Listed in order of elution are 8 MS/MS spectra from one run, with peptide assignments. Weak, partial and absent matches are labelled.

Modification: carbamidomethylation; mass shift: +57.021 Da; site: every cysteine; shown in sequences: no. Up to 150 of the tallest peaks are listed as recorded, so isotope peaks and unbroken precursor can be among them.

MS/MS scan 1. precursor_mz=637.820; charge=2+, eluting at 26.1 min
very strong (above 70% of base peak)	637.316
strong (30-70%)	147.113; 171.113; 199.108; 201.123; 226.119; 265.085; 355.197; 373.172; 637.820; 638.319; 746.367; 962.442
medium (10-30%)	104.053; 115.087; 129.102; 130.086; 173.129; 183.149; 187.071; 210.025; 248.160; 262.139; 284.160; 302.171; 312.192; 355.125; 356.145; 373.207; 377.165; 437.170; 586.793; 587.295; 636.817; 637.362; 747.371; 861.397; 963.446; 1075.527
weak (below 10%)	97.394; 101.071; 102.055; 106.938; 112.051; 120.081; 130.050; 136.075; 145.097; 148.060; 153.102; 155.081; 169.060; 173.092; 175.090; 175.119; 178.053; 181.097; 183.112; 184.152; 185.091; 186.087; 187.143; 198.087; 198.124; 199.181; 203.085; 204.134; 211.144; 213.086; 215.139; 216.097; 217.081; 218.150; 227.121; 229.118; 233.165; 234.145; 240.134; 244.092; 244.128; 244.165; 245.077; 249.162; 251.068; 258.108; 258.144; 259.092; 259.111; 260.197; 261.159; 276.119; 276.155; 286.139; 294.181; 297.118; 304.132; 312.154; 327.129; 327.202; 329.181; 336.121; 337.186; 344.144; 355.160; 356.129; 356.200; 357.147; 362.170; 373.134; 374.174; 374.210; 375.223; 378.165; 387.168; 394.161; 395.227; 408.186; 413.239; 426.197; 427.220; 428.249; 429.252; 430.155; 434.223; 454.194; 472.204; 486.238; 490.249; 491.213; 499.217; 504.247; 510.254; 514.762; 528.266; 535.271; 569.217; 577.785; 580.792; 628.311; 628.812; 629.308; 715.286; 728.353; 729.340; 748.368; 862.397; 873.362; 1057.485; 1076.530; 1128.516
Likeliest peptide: TPITDPNTGETK picked at isotope +1 (prob. 0.99)
Annotation: 102.055 E immonium, 129.102 y1-H2O, 130.086 y1-NH3, 147.113 y1, 171.113 a2, 181.097 b2-H2O, 199.108 b2, 248.160 y2, 249.162 y2 13C, 294.181 b3-H2O, 312.192 b3, 327.129 DPN internal, 395.227 b4-H2O, 413.239 b4, 427.220 PITD internal, 434.223 y4, 499.217 PNTGE internal, 510.254 b5-H2O, 528.266 b5, 535.271 y5, 577.785 y11-H2O 2+, 586.793 y11 2+, 587.295 y11 2+ 13C, 628.311 p-H2O 2+, 628.812 p-H2O 2+ 13C, 629.308 p-H2O 2+ 13C2, 637.316 p 2+, 637.820 p 2+ 13C, 638.319 PITDPN internal, 728.353 y7-H2O, 729.340 y7-NH3, 746.367 y7, 747.371 y7 13C, 748.368 y7 13C2, 861.397 y8, 862.397 y8 13C, 962.442 y9, 963.446 y9 13C, 1075.527 y10, 1076.530 y10 13C

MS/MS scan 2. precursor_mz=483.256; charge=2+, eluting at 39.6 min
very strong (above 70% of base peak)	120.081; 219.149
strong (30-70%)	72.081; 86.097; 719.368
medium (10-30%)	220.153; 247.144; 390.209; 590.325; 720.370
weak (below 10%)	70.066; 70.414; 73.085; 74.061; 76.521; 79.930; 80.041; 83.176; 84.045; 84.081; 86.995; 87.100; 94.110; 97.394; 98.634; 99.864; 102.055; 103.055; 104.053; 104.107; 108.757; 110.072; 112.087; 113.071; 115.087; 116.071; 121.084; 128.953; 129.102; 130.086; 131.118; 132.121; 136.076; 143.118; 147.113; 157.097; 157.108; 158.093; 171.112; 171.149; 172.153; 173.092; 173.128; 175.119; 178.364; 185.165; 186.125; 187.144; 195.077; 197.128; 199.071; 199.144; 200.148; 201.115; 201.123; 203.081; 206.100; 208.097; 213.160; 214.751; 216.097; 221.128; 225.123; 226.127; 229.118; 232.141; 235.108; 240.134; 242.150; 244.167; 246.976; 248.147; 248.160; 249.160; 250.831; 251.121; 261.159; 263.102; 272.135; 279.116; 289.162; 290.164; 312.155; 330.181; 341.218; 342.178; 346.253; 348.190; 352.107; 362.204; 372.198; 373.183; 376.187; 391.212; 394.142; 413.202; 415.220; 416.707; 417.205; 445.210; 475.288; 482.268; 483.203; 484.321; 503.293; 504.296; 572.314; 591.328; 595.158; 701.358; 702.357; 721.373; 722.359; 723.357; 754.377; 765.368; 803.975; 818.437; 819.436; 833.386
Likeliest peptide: FVESLTGGR (prob. 0.99)
Annotation: 72.081 V immonium, 73.085 V immonium 13C, 74.061 T immonium, 84.045 E-H2O immonium, 86.097 L/I immonium, 87.100 L/I immonium 13C, 102.055 E immonium, 112.087 R-NH3 immonium, 120.081 F immonium, 121.084 F immonium 13C, 157.108 y1-H2O, 158.093 y1-NH3, 173.128 SL-CO internal, 175.119 y1, 201.123 SL internal, 216.097 TGG internal, 219.149 a2, 220.153 a2 13C, 229.118 VE internal, 232.141 y2, 247.144 b2, 248.147 b2 13C, 272.135 y3-NH3, 289.162 y3, 290.164 y3 13C, 348.190 a3, 372.198 y4-H2O, 373.183 y4-NH3, 376.187 b3, 390.209 y4, 391.212 y4 13C, 445.210 b4-H2O, 503.293 y5, 504.296 y5 13C, 572.314 y6-H2O, 590.325 y6, 591.328 y6 13C, 701.358 y7-H2O, 702.357 y7-H2O 13C, 719.368 y7, 720.370 y7 13C, 721.373 y7 13C2, 818.437 y8, 819.436 y8 13C

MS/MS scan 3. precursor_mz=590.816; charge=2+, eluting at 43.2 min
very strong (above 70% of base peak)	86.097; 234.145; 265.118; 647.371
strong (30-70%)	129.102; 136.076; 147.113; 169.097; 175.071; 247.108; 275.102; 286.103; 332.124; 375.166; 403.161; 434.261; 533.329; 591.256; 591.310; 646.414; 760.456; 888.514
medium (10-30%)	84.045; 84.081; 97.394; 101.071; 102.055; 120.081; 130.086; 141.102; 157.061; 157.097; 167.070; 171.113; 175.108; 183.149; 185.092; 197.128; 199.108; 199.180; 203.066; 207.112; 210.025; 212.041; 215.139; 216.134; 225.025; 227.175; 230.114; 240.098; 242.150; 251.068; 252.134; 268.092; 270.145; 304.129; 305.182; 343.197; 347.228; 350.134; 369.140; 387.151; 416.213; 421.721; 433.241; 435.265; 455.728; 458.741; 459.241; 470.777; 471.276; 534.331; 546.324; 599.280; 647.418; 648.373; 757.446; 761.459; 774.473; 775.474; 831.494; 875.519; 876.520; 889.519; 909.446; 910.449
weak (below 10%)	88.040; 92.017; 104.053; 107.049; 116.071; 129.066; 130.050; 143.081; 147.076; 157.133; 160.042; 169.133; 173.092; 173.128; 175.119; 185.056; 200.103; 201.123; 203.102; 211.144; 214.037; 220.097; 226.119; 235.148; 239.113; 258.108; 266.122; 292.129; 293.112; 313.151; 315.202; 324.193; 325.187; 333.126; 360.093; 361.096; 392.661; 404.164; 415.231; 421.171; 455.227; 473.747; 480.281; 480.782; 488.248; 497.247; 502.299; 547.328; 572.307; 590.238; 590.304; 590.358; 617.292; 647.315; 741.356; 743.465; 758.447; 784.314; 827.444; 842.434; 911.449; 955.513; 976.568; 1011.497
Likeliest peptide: DSTTQLVSISK picked at isotope +2 (prob. 0.90)
Annotation: 84.045 Q-NH3 immonium, 84.081 K-NH3 immonium, 86.097 L/I immonium, 88.040 a1, 101.071 Q immonium, 129.102 y1-H2O, 130.086 y1-NH3, 147.113 y1, 175.071 a2, 185.056 b2-H2O, 203.066 b2, 216.134 y2-H2O, 234.145 y2, 235.148 y2 13C, 286.103 b3-H2O, 325.187 TQL-H2O internal, 343.197 TQL internal, 347.228 y3, 387.151 b4-H2O, 434.261 y4, 435.265 y4 13C, 533.329 y5, 534.331 y5 13C, 646.414 y6, 647.418 y6 13C, 757.446 y7-NH3, 758.447 y7-NH3 13C, 774.473 y7, 775.474 y7 13C, 875.519 y8, 876.520 y8 13C, 976.568 y9

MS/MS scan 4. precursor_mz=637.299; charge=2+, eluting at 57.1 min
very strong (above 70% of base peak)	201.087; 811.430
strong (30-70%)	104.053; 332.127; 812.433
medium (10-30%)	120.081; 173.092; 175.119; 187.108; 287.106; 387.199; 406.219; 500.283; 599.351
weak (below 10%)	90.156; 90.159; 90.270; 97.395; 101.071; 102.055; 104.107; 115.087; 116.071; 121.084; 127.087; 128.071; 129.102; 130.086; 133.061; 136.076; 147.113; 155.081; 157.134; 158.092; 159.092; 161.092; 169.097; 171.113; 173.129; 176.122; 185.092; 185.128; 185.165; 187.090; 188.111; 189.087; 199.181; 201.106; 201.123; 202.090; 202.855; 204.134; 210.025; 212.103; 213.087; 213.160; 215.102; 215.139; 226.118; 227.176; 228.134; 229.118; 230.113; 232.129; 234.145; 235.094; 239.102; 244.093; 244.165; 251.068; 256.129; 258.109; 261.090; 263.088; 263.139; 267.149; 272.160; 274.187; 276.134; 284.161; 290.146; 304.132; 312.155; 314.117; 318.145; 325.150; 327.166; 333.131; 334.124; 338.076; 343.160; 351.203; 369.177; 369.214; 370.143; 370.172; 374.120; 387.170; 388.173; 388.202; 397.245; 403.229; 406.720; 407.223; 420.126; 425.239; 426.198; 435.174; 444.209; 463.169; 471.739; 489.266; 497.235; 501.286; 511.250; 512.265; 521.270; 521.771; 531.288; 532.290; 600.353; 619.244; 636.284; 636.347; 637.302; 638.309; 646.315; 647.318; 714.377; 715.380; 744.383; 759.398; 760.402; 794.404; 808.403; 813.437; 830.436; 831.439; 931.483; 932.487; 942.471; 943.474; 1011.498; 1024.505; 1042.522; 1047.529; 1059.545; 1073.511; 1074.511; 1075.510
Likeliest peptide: AEMMPDVLPDR (prob. 0.75); else anything else (prob. 0.25)
Annotation: 102.055 E immonium, 104.053 M immonium, 158.092 y1-NH3, 173.092 a2, 175.119 y1, 176.122 y1 13C, 185.092 PD-CO internal, 185.165 VL-CO internal, 187.108 DV-CO internal, 188.111 DV-CO internal 13C, 201.087 b2, 202.090 b2 13C, 213.087 PD internal, 213.160 VL internal, 215.102 DV internal, 235.094 MM-CO internal, 261.090 EM internal, 263.088 MM internal, 290.146 y2, 304.132 a3, 312.155 PDV internal, 314.117 b3-H2O, 332.127 b3, 333.131 b3 13C, 370.172 y3-NH3, 387.199 y3, 388.202 y3 13C, 406.219 y7 2+, 406.720 y7 2+ 13C, 407.223 y7 2+ 13C2, 425.239 PDVL internal, 435.174 a4, 463.169 b4, 471.739 y8 2+, 500.283 y4, 501.286 y4 13C, 599.351 y5, 600.353 y5 13C, 637.302 p 2+, 714.377 y6, 715.380 y6 13C, 794.404 y7-NH3, 811.430 y7, 812.433 y7 13C, 813.437 y7 13C2, 942.471 y8, 943.474 y8 13C, 1073.511 y9, 1074.511 y9 13C, 1075.510 y9 13C2

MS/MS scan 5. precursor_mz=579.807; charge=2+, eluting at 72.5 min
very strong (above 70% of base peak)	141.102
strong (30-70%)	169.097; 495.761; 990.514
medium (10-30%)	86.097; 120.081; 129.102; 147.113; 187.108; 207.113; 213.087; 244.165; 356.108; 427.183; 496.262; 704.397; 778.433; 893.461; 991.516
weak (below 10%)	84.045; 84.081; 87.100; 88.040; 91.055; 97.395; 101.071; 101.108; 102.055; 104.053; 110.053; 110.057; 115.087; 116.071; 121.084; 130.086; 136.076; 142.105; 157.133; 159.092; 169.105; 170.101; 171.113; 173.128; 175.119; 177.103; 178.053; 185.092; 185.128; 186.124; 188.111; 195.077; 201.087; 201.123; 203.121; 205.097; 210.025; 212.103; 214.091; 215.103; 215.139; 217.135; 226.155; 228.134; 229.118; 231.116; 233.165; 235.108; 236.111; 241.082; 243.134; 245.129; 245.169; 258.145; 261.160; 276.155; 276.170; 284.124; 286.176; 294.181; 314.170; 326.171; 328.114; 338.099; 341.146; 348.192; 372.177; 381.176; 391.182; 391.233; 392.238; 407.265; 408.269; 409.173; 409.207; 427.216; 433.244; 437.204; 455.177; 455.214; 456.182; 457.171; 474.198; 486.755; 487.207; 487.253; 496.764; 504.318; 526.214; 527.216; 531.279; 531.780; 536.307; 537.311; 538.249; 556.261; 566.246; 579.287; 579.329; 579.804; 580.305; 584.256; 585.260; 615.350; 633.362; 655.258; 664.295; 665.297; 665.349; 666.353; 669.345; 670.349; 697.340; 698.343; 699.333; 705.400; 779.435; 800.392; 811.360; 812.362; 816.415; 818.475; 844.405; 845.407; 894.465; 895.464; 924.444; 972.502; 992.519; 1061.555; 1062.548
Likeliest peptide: PAPDLEELFK (prob. 0.99)
Annotation: 84.045 E-H2O immonium, 84.081 K-NH3 immonium, 86.097 L/I immonium, 87.100 L/I immonium 13C, 88.040 D immonium, 101.108 K immonium, 102.055 E immonium, 120.081 F immonium, 121.084 F immonium 13C, 129.102 y1-H2O, 130.086 y1-NH3, 141.102 a2, 142.105 a2 13C, 147.113 y1, 169.097 b2, 170.101 b2 13C, 185.092 PD-CO internal, 201.123 DL-CO internal, 213.087 PD internal, 214.091 PD internal 13C, 215.139 LE-CO internal, 229.118 DL internal, 233.165 LF-CO internal, 243.134 LE internal, 261.160 LF internal, 276.170 y2-H2O, 284.124 APD internal, 294.181 y2, 326.171 PDL internal, 372.177 LEE internal, 381.176 b4, 407.265 y3, 408.269 y3 13C, 455.214 PDLE internal, 486.755 y8-H2O 2+, 487.207 DLEE internal, 487.253 y8-NH3 2+, 495.761 y8 2+, 496.262 y8 2+ 13C, 496.764 y8 2+ 13C2, 531.279 y9 2+, 531.780 y9 2+ 13C, 536.307 y4, 537.311 y4 13C, 579.804 p 2+, 580.305 p 2+ 13C, 584.256 PDLEE internal, 585.260 PDLEE internal 13C, 665.349 y5, 666.353 y5 13C, 697.340 PDLEEL internal, 698.343 PDLEEL internal 13C, 778.433 y6, 779.435 y6 13C, 893.461 y7, 894.465 y7 13C, 895.464 y7 13C2, 972.502 y8-H2O, 990.514 y8, 991.516 y8 13C, 992.519 y8 13C2, 1061.555 y9

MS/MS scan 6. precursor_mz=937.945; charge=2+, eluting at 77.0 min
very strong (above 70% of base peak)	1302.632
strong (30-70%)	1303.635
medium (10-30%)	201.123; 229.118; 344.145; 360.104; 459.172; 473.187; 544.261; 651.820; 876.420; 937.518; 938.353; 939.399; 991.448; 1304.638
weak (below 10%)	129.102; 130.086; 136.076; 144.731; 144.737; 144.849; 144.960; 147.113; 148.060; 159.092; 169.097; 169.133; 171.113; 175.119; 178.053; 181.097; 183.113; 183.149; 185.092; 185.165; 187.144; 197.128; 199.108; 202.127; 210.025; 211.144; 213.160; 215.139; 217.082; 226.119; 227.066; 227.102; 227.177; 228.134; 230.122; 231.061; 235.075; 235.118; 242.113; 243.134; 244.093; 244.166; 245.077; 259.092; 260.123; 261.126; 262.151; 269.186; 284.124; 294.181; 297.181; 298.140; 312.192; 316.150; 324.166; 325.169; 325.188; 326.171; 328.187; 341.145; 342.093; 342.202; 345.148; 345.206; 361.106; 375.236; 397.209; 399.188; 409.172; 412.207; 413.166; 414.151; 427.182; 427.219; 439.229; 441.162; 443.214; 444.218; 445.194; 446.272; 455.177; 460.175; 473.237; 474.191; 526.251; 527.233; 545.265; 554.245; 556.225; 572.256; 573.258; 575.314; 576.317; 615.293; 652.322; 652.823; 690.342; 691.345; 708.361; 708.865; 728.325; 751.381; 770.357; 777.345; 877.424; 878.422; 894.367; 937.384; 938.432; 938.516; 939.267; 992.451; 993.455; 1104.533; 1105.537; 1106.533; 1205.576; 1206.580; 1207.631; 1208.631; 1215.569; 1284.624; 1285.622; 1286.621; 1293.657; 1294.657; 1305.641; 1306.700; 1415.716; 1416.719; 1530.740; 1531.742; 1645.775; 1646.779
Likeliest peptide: VEDDLPTLDWDEALSR picked at isotope +1 (prob. 0.99)
Annotation: 159.092 W immonium, 171.113 PT-CO internal, 175.119 y1, 181.097 PT-H2O internal, 183.149 LP-CO internal, 187.144 TL-CO internal, 197.128 TL-H2O internal, 199.108 PT internal, 201.123 a2, 202.127 a2 13C, 211.144 LP internal, 215.139 TL internal, 217.082 ED-CO internal, 227.066 ED-H2O internal, 229.118 b2, 230.122 b2 13C, 231.061 DD internal, 245.077 ED internal, 262.151 y2, 294.181 LPT-H2O internal, 312.192 LPT internal, 316.150 a3, 326.171 DLP internal, 342.093 EDD-H2O internal, 344.145 b3, 345.148 b3 13C, 360.104 EDD internal, 361.106 EDD internal 13C, 375.236 y3, 427.219 DLPT internal, 441.162 b4-H2O, 446.272 y4, 459.172 b4, 460.175 b4 13C, 473.187 EDDL internal, 474.191 EDDL internal 13C, 544.261 y9-NH3 2+, 554.245 b5-H2O, 572.256 b5, 573.258 b5 13C, 575.314 y5, 576.317 y5 13C, 651.820 y11 2+, 652.322 y11 2+ 13C, 652.823 y11 2+ 13C2, 690.342 y6, 691.345 y6 13C, 708.361 y12 2+, 708.865 y12 2+ 13C, 728.325 PTLDWD internal, 770.357 b7, 876.420 y7, 877.424 y7 13C, 878.422 y7 13C2, 991.448 y8, 992.451 y8 13C, 993.455 y8 13C2, 1104.533 y9, 1105.537 y9 13C, 1106.533 y9 13C2, 1205.576 y10, 1206.580 y10 13C, 1284.624 y11-H2O, 1285.622 y11-H2O 13C, 1286.621 y11-H2O 13C2, 1302.632 y11, 1303.635 y11 13C, 1304.638 y11 13C2, 1305.641 y11 13C3, 1415.716 y12, 1416.719 y12 13C, 1530.740 y13, 1531.742 y13 13C, 1645.775 y14, 1646.779 y14 13C

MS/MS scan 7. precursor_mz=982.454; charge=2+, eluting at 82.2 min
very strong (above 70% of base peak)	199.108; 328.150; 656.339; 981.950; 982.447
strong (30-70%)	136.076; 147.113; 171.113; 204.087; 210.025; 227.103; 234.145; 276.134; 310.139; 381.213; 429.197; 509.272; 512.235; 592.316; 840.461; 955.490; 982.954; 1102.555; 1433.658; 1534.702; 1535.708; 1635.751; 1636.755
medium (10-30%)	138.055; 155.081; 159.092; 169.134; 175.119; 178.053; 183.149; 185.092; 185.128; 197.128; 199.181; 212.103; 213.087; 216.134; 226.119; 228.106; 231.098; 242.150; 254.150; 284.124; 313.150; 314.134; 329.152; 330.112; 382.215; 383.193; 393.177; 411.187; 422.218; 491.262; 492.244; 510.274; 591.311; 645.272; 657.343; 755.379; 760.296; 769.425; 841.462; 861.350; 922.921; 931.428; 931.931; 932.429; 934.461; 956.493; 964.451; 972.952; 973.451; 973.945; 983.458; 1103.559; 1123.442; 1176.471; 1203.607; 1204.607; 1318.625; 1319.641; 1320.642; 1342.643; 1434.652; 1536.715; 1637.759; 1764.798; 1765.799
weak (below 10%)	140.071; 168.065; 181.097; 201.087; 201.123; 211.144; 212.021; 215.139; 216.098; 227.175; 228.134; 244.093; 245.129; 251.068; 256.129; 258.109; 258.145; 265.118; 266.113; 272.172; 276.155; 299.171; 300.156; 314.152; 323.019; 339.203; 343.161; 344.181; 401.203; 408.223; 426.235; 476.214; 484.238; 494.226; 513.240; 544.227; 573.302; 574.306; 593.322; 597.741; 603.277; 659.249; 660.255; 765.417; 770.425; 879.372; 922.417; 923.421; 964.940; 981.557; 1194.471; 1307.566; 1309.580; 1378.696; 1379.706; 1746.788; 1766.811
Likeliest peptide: TPETTDDTFDALFQFSK picked at isotope +1 (prob. 0.99)
Annotation: 147.113 y1, 171.113 a2, 181.097 b2-H2O, 185.128 AL internal, 199.108 b2, 213.087 ET-H2O internal, 216.134 y2-H2O, 227.103 PE internal, 228.106 PE internal 13C, 231.098 ET internal, 234.145 y2, 276.134 FQ internal, 300.156 a3, 310.139 b3-H2O, 328.150 b3, 329.152 b3 13C, 381.213 y3, 382.215 y3 13C, 401.203 a4, 411.187 b4-H2O, 429.197 b4, 491.262 y4-H2O, 492.244 y4-NH3, 509.272 y4, 510.274 y4 13C, 512.235 b5-H2O, 513.240 b5-H2O 13C, 544.227 PETTD internal, 645.272 b6, 656.339 y5, 657.343 y5 13C, 659.249 PETTDD internal, 660.255 PETTDD internal 13C, 760.296 b7, 769.425 y6, 770.425 y6 13C, 840.461 y7, 841.462 y7 13C, 861.350 b8, 922.417 y16-H2O 2+, 922.921 y16-NH3 2+, 923.421 y16-NH3 2+ 13C, 931.428 y16 2+, 931.931 y16 2+ 13C, 932.429 y16 2+ 13C2, 955.490 y8, 956.493 y8 13C, 972.952 p-H2O 2+, 973.451 p-H2O 2+ 13C, 973.945 p-H2O 2+ 13C2, 981.950 p 2+, 982.447 p 2+ 13C, 982.954 p 2+ 13C2, 983.458 p 2+ 13C3, 1102.555 y9, 1103.559 y9 13C, 1123.442 b10, 1176.471 b11-H2O, 1194.471 b11, 1203.607 y10, 1204.607 y10 13C, 1307.566 b12, 1318.625 y11, 1433.658 y12, 1434.652 y12 13C, 1534.702 y13, 1535.708 y13 13C, 1536.715 y13 13C2, 1635.751 y14, 1636.755 y14 13C, 1637.759 y14 13C2, 1746.788 y15-H2O, 1764.798 y15, 1765.799 y15 13C, 1766.811 y15 13C2

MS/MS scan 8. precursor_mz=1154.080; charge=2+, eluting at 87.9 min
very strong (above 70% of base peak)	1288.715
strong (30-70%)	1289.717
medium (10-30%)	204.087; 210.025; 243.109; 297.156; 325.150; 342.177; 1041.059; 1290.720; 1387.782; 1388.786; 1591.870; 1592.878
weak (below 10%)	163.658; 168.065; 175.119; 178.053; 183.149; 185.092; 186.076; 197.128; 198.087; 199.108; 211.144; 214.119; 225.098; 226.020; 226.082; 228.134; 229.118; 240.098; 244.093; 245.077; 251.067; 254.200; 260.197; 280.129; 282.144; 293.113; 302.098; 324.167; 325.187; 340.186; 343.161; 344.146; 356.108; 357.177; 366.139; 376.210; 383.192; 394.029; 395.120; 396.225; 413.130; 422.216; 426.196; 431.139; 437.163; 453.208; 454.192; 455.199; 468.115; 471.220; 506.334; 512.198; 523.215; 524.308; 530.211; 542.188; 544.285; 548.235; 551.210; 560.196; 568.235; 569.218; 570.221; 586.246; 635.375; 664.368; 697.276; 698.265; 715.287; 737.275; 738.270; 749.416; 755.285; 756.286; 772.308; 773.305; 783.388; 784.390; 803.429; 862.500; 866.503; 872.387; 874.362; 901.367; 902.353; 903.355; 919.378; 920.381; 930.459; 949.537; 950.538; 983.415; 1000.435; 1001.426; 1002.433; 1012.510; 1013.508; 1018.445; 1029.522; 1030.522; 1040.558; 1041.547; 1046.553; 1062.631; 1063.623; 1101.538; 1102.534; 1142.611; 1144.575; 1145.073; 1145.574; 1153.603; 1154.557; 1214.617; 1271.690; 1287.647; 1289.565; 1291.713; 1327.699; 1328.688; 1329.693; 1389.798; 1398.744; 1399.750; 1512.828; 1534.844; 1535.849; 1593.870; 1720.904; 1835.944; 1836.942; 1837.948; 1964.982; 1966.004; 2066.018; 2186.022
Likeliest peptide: QNVEDEGFVPELSLNEFVIK picked at isotope +1 (prob. 0.99)
Annotation: 197.128 VP internal, 214.119 NV internal, 225.098 b2-H2O, 226.082 b2-NH3, 228.134 LN internal, 229.118 VE internal, 243.109 b2, 244.093 NE internal, 245.077 ED internal, 260.197 y2, 302.098 DEG internal, 324.167 b3-H2O, 325.150 b3-NH3, 340.186 PEL internal, 342.177 b3, 343.161 NVE internal, 344.146 VED internal, 357.177 LNE internal, 431.139 EDEG internal, 453.208 b4-H2O, 454.192 b4-NH3, 455.199 b4-NH3 13C, 471.220 b4, 506.334 y4, 568.235 b5-H2O, 569.218 b5-NH3, 570.221 b5-NH3 13C, 586.246 b5, 635.375 y5, 697.276 b6-H2O, 698.265 b6-NH3, 715.287 b6, 749.416 y6, 755.285 b7-NH3, 756.286 b7-NH3 13C, 772.308 b7, 773.305 b7 13C, 862.500 y7, 901.367 b8-H2O, 902.353 b8-NH3, 903.355 b8-NH3 13C, 919.378 b8, 920.381 b8 13C, 949.537 y8, 950.538 y8 13C, 1000.435 b9-H2O, 1001.426 b9-NH3, 1002.433 b9-NH3 13C, 1018.445 b9, 1144.575 p-H2O 2+, 1145.073 p-H2O 2+ 13C, 1145.574 p-H2O 2+ 13C2, 1271.690 y11-NH3, 1288.715 y11, 1289.717 y11 13C, 1290.720 y11 13C2, 1291.713 y11 13C3, 1387.782 y12, 1388.786 y12 13C, 1389.798 y12 13C2, 1534.844 y13, 1535.849 y13 13C, 1591.870 y14, 1592.878 y14 13C, 1593.870 y14 13C2, 1720.904 y15, 1835.944 y16, 1836.942 y16 13C, 1837.948 y16 13C2, 1964.982 y17

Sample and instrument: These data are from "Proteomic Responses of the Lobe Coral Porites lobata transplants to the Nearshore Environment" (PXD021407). Species of origin: Porites lobata. The sample: material: coral fragment; extract: host S9 post-mitochondrial protein fraction, tryptic digest. The protein sample was treated with trypsin for digestion. Acquisition details: instrument Q Exactive, fragmentation HCD.